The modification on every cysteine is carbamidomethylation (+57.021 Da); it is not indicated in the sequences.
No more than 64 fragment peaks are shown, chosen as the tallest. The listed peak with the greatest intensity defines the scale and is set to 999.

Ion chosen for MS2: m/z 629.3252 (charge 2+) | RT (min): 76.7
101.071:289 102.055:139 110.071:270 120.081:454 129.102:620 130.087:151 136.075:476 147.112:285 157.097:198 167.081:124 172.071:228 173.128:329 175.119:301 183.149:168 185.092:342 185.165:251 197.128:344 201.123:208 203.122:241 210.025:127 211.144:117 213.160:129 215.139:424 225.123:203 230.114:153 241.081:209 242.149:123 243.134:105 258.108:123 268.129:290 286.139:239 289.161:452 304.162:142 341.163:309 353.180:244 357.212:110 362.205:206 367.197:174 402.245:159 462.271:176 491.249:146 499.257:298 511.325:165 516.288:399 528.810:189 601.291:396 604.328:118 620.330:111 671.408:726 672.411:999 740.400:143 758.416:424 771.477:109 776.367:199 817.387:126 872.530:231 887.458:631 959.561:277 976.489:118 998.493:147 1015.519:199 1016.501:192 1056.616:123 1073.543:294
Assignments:
101.071	imm Q
102.055	a1
175.119	y1
215.139	a2
225.123	b2-H2O
243.134	b2
289.161	y3
353.180	b3-H2O
402.245	y4
516.288	y5
740.400	y7-H2O
758.416	y7
887.458	y8
998.493	y9-NH3
1015.519	y9
Candidate: ELQEELNIGGR
Assignment confidence: 0.99
Modified residues: none
Molecular formula: C52H88N16O20
Theoretical neutral mass: 1256.6361 Da
Bond coverage: 7 of 10
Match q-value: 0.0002
Precursor neutral mass: 1256.636 Da

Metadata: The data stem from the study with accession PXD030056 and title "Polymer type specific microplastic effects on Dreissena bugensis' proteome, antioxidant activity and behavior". This sample is of Dreissena rostriformis bugensis origin. Sample details: material: digestive gland. enzyme=trypsin. Measurements were performed with Q Exactive HF-X as the instrument.